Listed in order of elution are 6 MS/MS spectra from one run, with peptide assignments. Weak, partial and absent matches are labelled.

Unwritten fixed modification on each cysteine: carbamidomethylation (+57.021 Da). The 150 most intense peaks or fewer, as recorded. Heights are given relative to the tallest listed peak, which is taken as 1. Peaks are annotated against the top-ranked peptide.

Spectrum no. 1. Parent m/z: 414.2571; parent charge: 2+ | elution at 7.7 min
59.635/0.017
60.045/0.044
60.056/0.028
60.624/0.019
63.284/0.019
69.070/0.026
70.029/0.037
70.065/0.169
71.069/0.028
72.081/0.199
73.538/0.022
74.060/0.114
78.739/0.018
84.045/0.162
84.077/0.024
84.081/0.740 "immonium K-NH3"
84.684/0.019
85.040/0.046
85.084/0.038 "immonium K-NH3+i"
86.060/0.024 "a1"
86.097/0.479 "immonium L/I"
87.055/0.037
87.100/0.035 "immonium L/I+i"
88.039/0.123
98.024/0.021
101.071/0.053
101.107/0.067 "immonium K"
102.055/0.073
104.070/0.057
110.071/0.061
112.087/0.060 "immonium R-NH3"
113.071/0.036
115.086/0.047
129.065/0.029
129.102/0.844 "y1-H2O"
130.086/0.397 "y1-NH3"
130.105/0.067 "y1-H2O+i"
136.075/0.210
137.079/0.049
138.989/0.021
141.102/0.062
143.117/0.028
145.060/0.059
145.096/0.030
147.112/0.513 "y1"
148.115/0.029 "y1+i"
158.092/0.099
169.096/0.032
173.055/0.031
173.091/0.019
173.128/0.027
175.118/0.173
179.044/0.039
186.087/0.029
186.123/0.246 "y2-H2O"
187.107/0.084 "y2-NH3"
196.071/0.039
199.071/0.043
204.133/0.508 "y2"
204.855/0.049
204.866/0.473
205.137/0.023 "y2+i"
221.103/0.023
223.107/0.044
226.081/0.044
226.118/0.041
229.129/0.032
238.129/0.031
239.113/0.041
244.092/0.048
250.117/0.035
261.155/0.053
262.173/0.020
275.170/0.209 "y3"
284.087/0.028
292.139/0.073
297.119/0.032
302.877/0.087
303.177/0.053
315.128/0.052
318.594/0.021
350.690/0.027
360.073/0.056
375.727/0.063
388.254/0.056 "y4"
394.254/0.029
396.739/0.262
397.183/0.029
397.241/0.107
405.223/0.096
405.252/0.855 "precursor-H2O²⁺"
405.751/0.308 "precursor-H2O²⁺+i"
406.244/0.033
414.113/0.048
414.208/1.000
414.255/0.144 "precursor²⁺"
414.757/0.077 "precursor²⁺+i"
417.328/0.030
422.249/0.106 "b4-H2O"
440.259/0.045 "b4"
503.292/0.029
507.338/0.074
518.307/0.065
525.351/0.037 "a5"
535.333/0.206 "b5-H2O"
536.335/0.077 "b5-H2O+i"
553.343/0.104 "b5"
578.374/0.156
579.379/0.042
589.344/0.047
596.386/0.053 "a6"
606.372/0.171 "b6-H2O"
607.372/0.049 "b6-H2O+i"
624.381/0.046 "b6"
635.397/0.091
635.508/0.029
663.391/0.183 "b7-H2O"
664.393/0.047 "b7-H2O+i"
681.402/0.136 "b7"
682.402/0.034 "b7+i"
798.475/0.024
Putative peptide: [+42.0106]-AIGRIAGK, probability 90%
Mods: acetylation on the N-terminus
Theoretical neutral mass: 826.5025 Da
Explained intensity: 54%
Species: Mus musculus

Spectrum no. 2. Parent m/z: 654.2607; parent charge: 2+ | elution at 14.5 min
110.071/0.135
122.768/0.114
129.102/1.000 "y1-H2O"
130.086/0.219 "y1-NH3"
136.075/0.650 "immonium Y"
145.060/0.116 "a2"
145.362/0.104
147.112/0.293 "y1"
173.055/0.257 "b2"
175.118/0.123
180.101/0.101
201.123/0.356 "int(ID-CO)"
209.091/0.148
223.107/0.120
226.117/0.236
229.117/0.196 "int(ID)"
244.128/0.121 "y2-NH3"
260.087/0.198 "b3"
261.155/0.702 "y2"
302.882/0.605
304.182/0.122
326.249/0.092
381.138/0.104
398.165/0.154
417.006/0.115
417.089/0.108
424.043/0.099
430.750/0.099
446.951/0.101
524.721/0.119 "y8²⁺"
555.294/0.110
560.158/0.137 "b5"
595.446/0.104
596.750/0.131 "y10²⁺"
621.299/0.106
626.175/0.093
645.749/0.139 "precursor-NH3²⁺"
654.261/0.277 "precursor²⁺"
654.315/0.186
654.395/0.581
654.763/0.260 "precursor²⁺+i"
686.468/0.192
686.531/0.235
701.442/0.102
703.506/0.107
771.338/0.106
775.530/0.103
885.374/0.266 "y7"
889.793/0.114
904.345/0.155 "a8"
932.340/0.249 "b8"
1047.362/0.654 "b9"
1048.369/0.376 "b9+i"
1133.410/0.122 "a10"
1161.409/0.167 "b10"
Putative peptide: DGSYDMQIDNK with a sodium ion in place of a proton (+21.982 Da) (unlocalised), probability 90%
Species: Mus musculus

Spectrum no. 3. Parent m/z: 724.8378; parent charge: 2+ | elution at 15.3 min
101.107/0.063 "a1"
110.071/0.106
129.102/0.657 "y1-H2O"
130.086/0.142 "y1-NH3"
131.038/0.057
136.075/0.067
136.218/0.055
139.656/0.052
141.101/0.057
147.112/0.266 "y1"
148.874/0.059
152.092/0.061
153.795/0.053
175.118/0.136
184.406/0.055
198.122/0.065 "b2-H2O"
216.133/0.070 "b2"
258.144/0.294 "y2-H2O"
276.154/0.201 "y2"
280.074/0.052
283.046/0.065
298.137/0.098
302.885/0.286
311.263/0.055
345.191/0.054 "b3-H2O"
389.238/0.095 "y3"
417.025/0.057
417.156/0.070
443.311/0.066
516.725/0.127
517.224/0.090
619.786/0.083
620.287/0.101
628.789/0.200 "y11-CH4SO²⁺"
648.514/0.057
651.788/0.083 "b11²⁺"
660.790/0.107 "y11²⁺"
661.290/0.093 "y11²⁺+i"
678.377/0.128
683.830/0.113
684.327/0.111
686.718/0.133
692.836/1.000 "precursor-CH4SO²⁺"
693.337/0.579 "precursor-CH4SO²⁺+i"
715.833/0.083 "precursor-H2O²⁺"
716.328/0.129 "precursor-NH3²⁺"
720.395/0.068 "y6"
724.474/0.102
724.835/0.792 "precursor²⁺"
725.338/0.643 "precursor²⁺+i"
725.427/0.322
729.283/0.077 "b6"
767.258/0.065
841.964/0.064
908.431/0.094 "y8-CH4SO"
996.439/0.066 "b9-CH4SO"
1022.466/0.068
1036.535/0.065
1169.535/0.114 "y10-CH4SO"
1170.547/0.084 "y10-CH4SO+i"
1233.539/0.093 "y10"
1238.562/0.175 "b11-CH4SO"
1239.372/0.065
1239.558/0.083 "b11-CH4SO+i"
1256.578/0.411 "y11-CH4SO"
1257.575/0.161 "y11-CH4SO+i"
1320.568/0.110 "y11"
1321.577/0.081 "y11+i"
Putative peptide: KSFNDDAM[+15.9949]LIEK with a sodium ion in place of a proton (+21.982 Da) (unlocalised), probability 90%
Species: Mus musculus

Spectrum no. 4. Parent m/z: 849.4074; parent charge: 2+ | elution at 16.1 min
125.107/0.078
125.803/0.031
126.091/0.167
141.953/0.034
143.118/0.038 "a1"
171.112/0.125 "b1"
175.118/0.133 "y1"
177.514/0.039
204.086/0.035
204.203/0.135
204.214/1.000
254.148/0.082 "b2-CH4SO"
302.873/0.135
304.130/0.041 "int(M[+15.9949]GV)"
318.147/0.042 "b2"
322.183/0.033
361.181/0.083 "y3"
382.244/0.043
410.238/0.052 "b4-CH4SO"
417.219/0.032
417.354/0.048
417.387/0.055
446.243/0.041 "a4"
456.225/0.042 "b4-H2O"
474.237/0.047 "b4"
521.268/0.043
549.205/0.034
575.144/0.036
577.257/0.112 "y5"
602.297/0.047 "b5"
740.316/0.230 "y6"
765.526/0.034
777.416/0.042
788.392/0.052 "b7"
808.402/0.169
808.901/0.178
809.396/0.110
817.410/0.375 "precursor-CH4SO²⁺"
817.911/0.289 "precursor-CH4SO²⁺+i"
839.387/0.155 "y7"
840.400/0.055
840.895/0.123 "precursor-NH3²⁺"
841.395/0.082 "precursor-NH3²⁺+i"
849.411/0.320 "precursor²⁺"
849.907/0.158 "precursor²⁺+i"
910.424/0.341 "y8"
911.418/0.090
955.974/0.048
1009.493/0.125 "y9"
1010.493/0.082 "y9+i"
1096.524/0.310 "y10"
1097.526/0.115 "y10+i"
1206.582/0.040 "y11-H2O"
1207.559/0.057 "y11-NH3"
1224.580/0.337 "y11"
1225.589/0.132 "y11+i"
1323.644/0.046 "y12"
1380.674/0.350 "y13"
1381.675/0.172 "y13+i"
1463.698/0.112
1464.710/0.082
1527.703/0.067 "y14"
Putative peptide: [+42.0106]-KM[+15.9949]GVQSVAVYSEADR, probability 85% or K[+42.0106]M[+15.9949]GVQSVAVYSEADR, probability 5%
Mods: acetylation on the N-terminus and oxidation on M2
Theoretical neutral mass: 1696.8090 Da
Explained intensity: 63%
Species: Mus musculus

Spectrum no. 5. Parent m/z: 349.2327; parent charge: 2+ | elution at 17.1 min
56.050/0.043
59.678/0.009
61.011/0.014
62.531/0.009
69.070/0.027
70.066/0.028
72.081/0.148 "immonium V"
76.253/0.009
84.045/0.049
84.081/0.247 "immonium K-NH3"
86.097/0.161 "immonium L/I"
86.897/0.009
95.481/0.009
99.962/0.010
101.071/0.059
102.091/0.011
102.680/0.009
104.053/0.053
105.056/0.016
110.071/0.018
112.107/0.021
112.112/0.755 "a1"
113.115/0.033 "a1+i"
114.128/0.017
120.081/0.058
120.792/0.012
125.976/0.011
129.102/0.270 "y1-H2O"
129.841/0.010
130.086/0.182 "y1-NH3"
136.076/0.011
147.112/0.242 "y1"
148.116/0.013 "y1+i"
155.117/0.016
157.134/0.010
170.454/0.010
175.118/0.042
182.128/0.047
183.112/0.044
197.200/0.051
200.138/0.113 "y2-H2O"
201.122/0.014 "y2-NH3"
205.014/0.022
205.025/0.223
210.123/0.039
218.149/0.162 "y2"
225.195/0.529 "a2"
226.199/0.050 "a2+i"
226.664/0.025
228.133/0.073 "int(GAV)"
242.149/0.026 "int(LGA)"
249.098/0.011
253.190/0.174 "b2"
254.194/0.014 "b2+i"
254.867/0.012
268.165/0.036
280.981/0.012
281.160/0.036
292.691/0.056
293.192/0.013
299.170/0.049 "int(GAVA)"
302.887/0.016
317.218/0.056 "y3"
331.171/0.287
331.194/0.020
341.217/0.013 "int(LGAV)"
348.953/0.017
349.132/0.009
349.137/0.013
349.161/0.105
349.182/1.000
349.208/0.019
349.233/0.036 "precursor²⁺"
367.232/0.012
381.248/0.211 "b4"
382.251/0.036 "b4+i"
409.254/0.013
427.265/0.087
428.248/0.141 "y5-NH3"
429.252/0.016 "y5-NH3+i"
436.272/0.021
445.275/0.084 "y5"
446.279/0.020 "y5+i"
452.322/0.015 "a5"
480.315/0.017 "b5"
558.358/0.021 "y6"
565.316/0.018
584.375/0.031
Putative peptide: [+26.0157]-ILGAVAK, probability 85%
Mods: an acetaldehyde adduct on the N-terminus
Theoretical neutral mass: 696.4534 Da
Explained intensity: 58%
Species: Mus musculus

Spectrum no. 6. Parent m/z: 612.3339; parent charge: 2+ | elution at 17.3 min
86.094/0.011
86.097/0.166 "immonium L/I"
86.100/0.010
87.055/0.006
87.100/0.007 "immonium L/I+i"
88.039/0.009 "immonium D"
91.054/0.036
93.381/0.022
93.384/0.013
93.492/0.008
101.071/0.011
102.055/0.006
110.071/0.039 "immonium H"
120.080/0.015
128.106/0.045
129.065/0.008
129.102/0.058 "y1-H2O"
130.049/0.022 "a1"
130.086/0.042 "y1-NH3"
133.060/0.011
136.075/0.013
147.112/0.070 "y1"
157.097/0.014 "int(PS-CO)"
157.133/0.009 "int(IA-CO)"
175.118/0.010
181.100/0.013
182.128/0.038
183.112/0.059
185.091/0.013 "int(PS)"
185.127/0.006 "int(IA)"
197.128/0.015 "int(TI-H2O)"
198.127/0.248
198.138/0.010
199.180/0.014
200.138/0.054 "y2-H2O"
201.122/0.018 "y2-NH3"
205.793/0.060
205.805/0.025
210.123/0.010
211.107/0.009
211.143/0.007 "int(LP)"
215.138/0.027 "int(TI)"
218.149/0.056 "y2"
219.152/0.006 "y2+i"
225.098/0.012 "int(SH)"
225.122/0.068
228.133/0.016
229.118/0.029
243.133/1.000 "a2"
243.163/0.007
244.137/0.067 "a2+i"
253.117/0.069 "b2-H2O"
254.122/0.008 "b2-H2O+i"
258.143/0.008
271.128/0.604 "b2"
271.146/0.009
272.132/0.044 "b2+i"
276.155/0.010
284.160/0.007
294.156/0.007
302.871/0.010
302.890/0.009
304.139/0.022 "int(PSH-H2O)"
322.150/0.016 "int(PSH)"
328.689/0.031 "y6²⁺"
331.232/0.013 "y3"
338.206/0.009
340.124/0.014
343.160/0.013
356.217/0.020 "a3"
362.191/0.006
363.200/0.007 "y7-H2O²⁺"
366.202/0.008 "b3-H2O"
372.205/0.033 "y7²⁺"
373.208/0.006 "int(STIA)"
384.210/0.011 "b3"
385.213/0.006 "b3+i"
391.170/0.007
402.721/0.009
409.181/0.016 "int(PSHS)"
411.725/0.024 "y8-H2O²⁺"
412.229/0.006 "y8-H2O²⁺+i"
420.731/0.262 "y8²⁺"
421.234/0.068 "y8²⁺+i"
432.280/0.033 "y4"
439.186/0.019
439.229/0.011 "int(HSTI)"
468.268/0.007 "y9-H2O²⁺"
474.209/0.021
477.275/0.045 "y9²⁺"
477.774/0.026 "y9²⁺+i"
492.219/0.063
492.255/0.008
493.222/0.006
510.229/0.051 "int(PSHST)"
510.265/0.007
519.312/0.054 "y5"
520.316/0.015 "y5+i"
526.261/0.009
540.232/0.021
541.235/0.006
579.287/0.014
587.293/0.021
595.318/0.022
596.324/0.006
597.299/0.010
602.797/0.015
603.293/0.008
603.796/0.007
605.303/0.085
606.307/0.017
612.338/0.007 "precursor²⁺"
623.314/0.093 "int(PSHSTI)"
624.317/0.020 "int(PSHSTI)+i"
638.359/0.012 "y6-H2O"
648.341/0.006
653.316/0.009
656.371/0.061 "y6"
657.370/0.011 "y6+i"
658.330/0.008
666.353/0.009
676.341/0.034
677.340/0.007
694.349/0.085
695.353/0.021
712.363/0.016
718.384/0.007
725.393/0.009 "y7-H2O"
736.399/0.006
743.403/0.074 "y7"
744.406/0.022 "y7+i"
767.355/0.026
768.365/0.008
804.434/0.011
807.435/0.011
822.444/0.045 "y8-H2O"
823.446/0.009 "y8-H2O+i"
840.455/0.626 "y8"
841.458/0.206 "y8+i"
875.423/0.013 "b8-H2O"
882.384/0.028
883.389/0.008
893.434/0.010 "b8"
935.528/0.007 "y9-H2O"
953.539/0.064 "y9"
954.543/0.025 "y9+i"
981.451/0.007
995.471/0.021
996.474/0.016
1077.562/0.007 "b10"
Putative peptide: [+42.0106]-DLLPSHSTIAK, probability 75%

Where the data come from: Source species: Mus musculus. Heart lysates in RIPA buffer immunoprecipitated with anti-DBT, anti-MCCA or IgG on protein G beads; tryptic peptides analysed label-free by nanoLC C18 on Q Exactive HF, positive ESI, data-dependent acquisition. Conditions of this sample: genotype: wild type; treatment: anti-MCCA antibody pull-down. Digestion enzyme: trypsin. Fragmentation technique: HCD.